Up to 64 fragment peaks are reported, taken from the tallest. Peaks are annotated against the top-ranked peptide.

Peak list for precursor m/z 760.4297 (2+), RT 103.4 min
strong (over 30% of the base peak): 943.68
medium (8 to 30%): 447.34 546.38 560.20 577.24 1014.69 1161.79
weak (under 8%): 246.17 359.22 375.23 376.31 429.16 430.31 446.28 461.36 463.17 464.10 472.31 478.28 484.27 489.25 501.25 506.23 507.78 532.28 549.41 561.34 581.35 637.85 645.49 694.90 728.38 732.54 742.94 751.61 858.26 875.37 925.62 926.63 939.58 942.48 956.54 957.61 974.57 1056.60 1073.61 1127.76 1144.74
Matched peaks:
- 376.31: y1
- 447.34: y2
- 546.38: y3
- 645.49: y4
- 732.54: y5
- 943.68: y7
- 472.31: y7^2
- 1014.69: y8
- 507.78: y8^2
- 1161.79: y9
- 581.35: y9^2
- 637.85: y10^2
- 246.17: b2
- 359.22: b3
- 506.23: b4
- 577.24: b5
- 974.57: b9
- 1073.61: b10
- 925.62: y7-H2O
- 926.63: y7-NH3
- 489.25: b4-NH3
- 560.20: b5-NH3
- 956.54: b9-H2O
- 957.61: b9-NH3
- 1056.60: b10-NH3
- 478.28: a4
- 549.41: a5
- 751.61: precursor-H2O^2
- 561.34: b5-NH3 13C
Interpretation: MNIFAPNSVVAK(+229.16) (0.99)
Modifications: a TMT 6/10/11-plex tag on K12 | Mass error: +1.1 ppm | Organism: Paratrimastix pyriformis | Neutral mass: 1518.845 Da

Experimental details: This one is from Paratrimastix pyriformis. Conditions of this sample: material: cells; tmt channels: differential centrifugation subcellular fractions (LOPIT). Cleavage enzyme: trypsin. Setup: Orbitrap Fusion, CID. Fragment masses are of low resolution, good to about 0.5 m/z.